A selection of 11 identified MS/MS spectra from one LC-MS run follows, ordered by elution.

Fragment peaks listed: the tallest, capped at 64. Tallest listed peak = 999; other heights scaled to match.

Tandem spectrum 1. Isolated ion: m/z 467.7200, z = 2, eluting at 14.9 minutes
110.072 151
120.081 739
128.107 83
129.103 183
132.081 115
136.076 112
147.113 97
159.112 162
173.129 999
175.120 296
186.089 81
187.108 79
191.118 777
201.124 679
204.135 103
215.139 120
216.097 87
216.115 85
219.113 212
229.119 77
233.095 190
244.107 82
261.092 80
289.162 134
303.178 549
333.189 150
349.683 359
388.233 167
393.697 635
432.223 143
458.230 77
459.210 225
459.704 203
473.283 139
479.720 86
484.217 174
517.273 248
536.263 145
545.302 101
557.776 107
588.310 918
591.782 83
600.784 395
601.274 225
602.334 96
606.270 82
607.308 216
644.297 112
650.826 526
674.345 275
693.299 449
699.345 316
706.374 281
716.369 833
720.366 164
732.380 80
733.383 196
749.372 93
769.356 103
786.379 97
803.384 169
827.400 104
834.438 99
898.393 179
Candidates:
  MEELEAGR (0.90)
Ion assignments: 175.120 (y1), 303.178 (y3), 432.223 (y4), 545.302 (y5), 674.345 (y6), 803.384 (y7), 261.092 (b2), 233.095 (a2), 459.210 (prec-NH3++)

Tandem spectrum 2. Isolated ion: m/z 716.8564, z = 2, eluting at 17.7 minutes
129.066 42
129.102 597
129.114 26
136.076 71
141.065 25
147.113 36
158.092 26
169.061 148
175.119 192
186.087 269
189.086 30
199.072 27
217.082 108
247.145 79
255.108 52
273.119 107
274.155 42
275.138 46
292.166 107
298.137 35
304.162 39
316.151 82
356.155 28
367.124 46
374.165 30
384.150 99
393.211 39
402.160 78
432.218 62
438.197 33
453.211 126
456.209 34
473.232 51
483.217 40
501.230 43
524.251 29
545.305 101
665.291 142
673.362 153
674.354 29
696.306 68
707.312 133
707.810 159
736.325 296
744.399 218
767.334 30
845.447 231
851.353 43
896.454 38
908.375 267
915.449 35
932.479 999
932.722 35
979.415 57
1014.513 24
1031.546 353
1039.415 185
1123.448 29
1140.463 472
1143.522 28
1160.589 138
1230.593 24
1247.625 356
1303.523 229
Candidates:
  GQSEVSTAQLQER (0.99)
Ion assignments: 175.119 (y1), 304.162 (y2), 432.218 (y3), 545.305 (y4), 673.362 (y5), 744.399 (y6), 845.447 (y7), 932.479 (y8), 1031.546 (y9), 1160.589 (y10), 1247.625 (y11), 186.087 (b2), 273.119 (b3), 402.160 (b4), 501.230 (b5), 915.449 (y8-NH3), 1014.513 (y9-NH3), 1230.593 (y11-NH3), 169.061 (b2-NH3), 255.108 (b3-H2O), 384.150 (b4-H2O), 483.217 (b5-H2O), 158.092 (a2), 374.165 (a4), 473.232 (a5), 189.086 (int(ST)), 199.072 (int(SE-H2O)), 217.082 (int(SE)), 298.137 (int(SEV-H2O)), 316.151 (int(SEV)), 129.114 (immonium R)

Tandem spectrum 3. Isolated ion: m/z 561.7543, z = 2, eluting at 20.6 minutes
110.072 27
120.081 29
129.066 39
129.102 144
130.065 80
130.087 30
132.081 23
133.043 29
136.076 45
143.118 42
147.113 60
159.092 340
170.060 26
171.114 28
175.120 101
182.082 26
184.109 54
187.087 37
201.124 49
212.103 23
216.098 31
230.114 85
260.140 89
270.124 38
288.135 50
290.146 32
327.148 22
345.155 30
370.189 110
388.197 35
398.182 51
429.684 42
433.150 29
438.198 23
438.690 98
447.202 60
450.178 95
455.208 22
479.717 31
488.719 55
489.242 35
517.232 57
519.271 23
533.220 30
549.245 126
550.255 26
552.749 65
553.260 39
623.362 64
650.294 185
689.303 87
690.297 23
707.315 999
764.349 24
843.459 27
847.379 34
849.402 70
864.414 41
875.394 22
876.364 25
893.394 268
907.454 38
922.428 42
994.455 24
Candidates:
  AGTWGTVC[Carbamidomethyl]DR (0.99)
Ion assignments: 175.120 (y1), 290.146 (y2), 450.178 (y3), 549.245 (y4), 650.294 (y5), 707.315 (y6), 893.394 (y7), 447.202 (y7++), 994.455 (y8), 129.066 (b2), 230.114 (b3), 433.150 (y3-NH3), 689.303 (y6-H2O), 690.297 (y6-NH3), 345.155 (y6-H2O++), 875.394 (y7-H2O), 876.364 (y7-NH3), 438.198 (y7-H2O++), 438.690 (y7-NH3++), 488.719 (y8-H2O++), 517.232 (y9-H2O++), 212.103 (b3-H2O), 398.182 (b4-H2O), 455.208 (b5-H2O), 552.749 (prec-H2O++), 201.124 (int(TV)), 260.140 (int(TW-CO)), 270.124 (int(TW-H2O)), 288.135 (int(TW)), 133.043 (immonium C(cam)), 159.092 (immonium W)

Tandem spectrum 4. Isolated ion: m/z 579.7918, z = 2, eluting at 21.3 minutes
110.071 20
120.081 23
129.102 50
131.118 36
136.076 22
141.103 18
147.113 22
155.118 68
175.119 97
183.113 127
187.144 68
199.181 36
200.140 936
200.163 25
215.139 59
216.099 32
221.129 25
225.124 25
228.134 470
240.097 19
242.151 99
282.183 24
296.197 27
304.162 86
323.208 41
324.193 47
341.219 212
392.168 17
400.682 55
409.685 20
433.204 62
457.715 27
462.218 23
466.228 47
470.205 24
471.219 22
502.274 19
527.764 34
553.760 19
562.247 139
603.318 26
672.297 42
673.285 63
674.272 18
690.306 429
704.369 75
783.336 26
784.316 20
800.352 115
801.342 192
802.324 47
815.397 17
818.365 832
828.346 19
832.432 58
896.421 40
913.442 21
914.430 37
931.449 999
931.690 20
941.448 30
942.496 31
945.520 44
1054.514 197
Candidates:
  NLLQQEEER (0.99)
Ion assignments: 175.119 (y1), 304.162 (y2), 433.204 (y3), 562.247 (y4), 690.306 (y5), 818.365 (y6), 409.685 (y6++), 931.449 (y7), 466.228 (y7++), 228.134 (b2), 341.219 (b3), 672.297 (y5-H2O), 673.285 (y5-NH3), 800.352 (y6-H2O), 801.342 (y6-NH3), 400.682 (y6-H2O++), 913.442 (y7-H2O), 914.430 (y7-NH3), 457.715 (y7-NH3++), 323.208 (b3-H2O), 324.193 (b3-NH3), 200.140 (a2), 242.151 (int(LQ))

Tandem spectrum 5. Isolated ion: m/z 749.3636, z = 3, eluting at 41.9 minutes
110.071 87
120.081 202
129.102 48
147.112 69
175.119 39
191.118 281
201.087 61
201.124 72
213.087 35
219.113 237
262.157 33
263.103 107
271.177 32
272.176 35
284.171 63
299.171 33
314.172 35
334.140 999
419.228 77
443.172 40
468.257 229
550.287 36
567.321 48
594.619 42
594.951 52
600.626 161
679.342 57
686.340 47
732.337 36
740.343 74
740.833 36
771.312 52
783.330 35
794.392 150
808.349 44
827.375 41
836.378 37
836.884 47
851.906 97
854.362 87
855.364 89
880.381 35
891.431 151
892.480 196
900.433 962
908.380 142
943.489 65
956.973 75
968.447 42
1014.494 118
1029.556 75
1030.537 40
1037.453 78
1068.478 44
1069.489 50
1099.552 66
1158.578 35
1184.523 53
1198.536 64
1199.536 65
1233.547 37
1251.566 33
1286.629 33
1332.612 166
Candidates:
  AFDLPDTEAQEHPEVVPSHK (0.99)
Ion assignments: 147.112 (y1), 284.171 (y2), 468.257 (y4), 567.321 (y5), 892.480 (y8), 1029.556 (y9), 1158.578 (y10), 1286.629 (y11), 679.342 (y12++), 794.392 (y14++), 851.906 (y15++), 900.433 (y16++), 956.973 (y17++), 1014.494 (y18++), 219.113 (b2), 334.140 (b3), 129.102 (y1-H2O), 891.431 (y16-H2O++), 1199.536 (b11-H2O), 191.118 (a2), 213.087 (int(PD)), 263.103 (int(FD)), 110.071 (immonium H), 120.081 (immonium F)
Probable co-eluting peptide: AELFTQSC[Carbamidomethyl]ADLDK (2+), giving 201.087 (b2), 314.172 (b3), 808.349 (y7), 1037.453 (y9), 1184.523 (y10)

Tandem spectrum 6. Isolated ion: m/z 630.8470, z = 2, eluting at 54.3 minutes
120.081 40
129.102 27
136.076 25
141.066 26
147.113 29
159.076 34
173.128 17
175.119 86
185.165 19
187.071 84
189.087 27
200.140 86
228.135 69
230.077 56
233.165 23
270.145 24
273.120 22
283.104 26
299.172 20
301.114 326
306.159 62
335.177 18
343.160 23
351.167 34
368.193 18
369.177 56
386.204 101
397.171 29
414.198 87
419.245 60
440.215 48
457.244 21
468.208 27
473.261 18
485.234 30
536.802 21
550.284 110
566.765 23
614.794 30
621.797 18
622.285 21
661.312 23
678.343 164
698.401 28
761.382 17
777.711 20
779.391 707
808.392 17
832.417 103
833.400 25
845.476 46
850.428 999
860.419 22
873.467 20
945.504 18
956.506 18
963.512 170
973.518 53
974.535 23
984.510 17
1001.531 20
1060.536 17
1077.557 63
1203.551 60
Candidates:
  STVQFHILGMK (0.90)
Ion assignments: 147.113 (y1), 335.177 (y3), 698.401 (y6), 845.476 (y7), 536.802 (y9++), 189.087 (b2), 129.102 (y1-H2O), 956.506 (y8-NH3), 270.145 (b3-H2O), 120.081 (immonium F)

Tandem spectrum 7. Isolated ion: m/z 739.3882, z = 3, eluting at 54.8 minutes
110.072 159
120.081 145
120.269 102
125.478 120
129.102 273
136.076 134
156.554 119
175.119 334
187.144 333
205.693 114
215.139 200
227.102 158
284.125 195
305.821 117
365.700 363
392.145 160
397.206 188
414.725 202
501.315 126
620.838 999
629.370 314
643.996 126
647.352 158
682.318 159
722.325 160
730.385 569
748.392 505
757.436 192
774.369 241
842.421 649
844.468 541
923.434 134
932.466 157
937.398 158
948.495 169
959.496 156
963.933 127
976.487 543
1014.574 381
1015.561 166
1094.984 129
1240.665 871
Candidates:
  HPEAVLTPMPEGLSQQQVVR (0.90)
Ion assignments: 175.119 (y1), 501.315 (y4), 629.370 (y5), 757.436 (y6), 844.468 (y7), 1014.574 (y9), 1240.665 (y11), 620.838 (y11++), 647.352 (b6), 748.392 (b7), 976.487 (b9), 730.385 (b7-H2O), 365.700 (b7-H2O++), 948.495 (a9), 187.144 (int(LT-CO)), 215.139 (int(LT)), 227.102 (int(PE)), 284.125 (int(PEG)), 397.206 (int(PEAV)), 110.072 (immonium H)

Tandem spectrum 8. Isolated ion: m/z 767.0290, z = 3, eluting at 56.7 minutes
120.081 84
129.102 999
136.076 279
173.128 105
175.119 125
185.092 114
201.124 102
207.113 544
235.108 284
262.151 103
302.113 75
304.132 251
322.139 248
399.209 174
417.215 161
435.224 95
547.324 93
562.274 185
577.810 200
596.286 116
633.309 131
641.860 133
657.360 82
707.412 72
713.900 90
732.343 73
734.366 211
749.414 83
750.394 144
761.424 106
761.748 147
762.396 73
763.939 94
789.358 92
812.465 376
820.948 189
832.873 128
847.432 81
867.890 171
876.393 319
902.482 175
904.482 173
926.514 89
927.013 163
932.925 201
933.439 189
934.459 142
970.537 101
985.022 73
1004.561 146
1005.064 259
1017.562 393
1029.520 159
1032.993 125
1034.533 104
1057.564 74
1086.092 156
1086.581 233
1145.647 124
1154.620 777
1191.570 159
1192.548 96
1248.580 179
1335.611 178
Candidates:
  SFSLLSSNQSGPC[Carbamidomethyl]SLTAYHSR (0.99)
Ion assignments: 175.119 (y1), 262.151 (y2), 399.209 (y3), 562.274 (y4), 633.309 (y5), 734.366 (y6), 847.432 (y7), 934.459 (y8), 1191.570 (y10), 596.286 (y10++), 1248.580 (y11), 1335.611 (y12), 732.343 (y13++), 789.358 (y14++), 832.873 (y15++), 876.393 (y16++), 932.925 (y17++), 1032.993 (y19++), 235.108 (b2), 322.139 (b3), 435.224 (b4), 867.890 (y16-NH3++), 304.132 (b3-H2O), 417.215 (b4-H2O), 207.113 (a2), 173.128 (int(SL-CO)), 201.124 (int(SL)), 120.081 (immonium F), 136.076 (immonium Y)
Probable co-eluting peptide: KYGVVLDEIKPSSAPELQAVR (3+), giving 547.324 (b5), 812.465 (y7), 904.482 (b8), 970.537 (y9), 1017.562 (b9), 1057.564 (y10), 1154.620 (y11)

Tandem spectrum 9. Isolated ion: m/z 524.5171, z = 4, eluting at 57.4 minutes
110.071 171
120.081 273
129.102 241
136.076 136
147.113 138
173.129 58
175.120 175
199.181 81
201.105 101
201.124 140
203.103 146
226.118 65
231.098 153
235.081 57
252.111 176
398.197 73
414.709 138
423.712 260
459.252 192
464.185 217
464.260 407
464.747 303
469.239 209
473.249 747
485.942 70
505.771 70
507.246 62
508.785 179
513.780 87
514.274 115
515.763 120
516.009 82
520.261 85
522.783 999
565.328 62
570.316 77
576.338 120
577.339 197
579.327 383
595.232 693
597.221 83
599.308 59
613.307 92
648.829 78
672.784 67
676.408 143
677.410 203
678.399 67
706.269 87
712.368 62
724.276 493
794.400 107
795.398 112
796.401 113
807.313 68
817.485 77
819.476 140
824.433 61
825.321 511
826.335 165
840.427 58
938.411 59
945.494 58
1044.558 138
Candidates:
  NHGVLHTSVVLLTEMC[Carbamidomethyl]ER (0.99)
Ion assignments: 175.120 (y1), 464.185 (y3), 595.232 (y4), 724.276 (y5), 825.321 (y6), 938.411 (y7), 252.111 (b2), 423.712 (b8++), 945.494 (b9), 473.249 (b9++), 1044.558 (b10), 522.783 (b10++), 579.327 (b11++), 706.269 (y5-H2O), 807.313 (y6-H2O), 235.081 (b2-NH3), 414.709 (b8-H2O++), 513.780 (b10-H2O++), 514.274 (b10-NH3++), 570.316 (b11-H2O++), 520.261 (prec-NH3++++), 203.103 (int(TE-CO)), 231.098 (int(TE)), 110.071 (immonium H)

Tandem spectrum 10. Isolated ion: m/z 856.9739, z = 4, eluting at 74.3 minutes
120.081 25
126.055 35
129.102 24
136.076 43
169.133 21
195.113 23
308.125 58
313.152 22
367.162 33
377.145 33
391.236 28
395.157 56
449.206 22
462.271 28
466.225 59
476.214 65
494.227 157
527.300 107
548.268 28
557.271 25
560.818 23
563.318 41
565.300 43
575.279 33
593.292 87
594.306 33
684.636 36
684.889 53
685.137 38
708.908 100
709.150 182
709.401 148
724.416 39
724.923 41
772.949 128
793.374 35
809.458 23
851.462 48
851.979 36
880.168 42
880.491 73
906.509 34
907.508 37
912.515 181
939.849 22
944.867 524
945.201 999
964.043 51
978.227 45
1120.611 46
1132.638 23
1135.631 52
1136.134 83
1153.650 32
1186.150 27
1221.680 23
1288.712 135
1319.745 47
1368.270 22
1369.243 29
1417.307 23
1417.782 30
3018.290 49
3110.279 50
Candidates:
  VSSGYVPPPVATPFVPKPSTKPAPGGTAPLPPWK (0.90)
Ion assignments: 527.300 (y4), 1120.611 (y11), 560.818 (y11++), 1288.712 (y13), 708.908 (y14++), 851.462 (y17++), 964.043 (y19++), 1135.631 (y22++), 1186.150 (y23++), 1221.680 (y24++), 1319.745 (y26++), 880.168 (y26+++), 1368.270 (y27++), 912.515 (y27+++), 944.867 (y28+++), 494.227 (b5), 593.292 (b6), 129.102 (y1-H2O), 906.509 (y18-H2O++), 313.152 (b4-H2O), 476.214 (b5-H2O), 575.279 (b6-H2O), 565.300 (a6), 308.125 (int(SGY)), 391.236 (int(VPPP)), 395.157 (int(SSGY)), 462.271 (int(PPPVA)), 563.318 (int(PPPVAT)), 120.081 (immonium F), 136.076 (immonium Y), 945.201 (y28+++ 13C), 1136.134 (y22++ 13C)

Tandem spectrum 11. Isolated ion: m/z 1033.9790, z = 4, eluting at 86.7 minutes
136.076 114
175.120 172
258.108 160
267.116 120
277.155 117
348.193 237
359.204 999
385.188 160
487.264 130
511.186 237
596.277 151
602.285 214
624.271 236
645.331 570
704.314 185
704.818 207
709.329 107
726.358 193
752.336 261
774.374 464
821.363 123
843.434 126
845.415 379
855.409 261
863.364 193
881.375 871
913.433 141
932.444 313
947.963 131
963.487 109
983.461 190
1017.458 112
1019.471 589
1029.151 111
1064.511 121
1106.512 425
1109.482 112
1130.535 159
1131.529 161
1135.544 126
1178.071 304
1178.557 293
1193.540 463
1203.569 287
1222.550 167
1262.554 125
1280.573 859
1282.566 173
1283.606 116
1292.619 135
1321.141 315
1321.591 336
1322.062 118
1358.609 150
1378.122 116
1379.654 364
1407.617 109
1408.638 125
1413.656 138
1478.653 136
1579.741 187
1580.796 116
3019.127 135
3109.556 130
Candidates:
  MYTDIQEPMLNAAQEQFGGNPFASLVSSSSSAEGTQPSR (0.99)
Ion assignments: 175.120 (y1), 359.204 (y3), 487.264 (y4), 645.331 (y6), 774.374 (y7), 845.415 (y8), 932.444 (y9), 1019.471 (y10), 1106.512 (y11), 1193.540 (y12), 1280.573 (y13), 1379.654 (y14), 1579.741 (y16), 947.963 (y19++), 1135.544 (y23++), 511.186 (b4), 624.271 (b5), 752.336 (b6), 881.375 (b7), 1109.482 (b9), 1222.550 (b10), 1407.617 (b12), 1478.653 (b13), 1262.554 (y13-H2O), 863.364 (b7-H2O), 267.116 (a2), 596.277 (a5), 258.108 (int(QE)), 136.076 (immonium Y)

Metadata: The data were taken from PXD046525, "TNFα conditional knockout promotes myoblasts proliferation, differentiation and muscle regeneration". The sample originates from Mus musculus. Sample conditions: material: primary myoblasts; genotype: floxed control (Tnf flox); time: 2 days differentiation; extract: cytoplasmic protein fraction. Protease for the digest: trypsin. Spectra were acquired by HCD fragmentation; the instrument was Orbitrap Exploris 480.